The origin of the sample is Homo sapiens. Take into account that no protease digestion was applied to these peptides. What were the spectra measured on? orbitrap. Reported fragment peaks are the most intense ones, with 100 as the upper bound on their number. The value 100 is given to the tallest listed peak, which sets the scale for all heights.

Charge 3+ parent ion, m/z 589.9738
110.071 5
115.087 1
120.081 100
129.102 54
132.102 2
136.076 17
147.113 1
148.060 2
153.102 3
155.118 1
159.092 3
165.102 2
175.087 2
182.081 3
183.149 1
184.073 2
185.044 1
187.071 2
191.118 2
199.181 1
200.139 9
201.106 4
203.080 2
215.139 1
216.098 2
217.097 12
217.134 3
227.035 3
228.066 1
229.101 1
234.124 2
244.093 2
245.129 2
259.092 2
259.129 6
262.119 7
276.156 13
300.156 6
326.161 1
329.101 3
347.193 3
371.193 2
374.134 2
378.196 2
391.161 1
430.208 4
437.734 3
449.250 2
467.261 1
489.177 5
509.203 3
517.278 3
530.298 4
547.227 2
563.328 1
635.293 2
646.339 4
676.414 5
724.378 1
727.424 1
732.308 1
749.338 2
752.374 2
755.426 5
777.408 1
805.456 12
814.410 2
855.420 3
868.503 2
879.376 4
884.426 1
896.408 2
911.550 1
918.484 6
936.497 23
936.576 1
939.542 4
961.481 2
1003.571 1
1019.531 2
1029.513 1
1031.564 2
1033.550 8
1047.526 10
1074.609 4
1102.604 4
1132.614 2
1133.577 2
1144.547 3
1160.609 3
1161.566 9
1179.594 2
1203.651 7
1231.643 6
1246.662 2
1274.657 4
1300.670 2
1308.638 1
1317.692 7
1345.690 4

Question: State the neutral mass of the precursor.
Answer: 1766.900 Da, from (m/z − 1.00728) × 3.

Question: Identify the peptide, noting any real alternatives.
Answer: FNEYWRLIGELAKE
Confidence in the match: 99%

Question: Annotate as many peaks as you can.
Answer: 120.081: F immonium, 136.076: Y immonium, 148.060: y1, 159.092: W immonium, 234.124: a2, 259.129: y2-NH3, 262.119: b2, 276.156: y2, 300.156: internal-IGE, 347.193: y3, 371.193: internal-GELA, 374.134: b3-NH3, 391.161: b3, 635.293: internal-EYWR, 646.339: y6, 879.376: b6-NH3, 896.408: b6, 1179.594: b9, 1308.638: b10
Likely co-fragmented peptide: FPMELRQFL/2 at m/z 590.81, with 132.102: y1, 245.129: b2, 563.328: y4, 676.414: y5, 805.456: y6, 936.497: y7, 1033.550: y8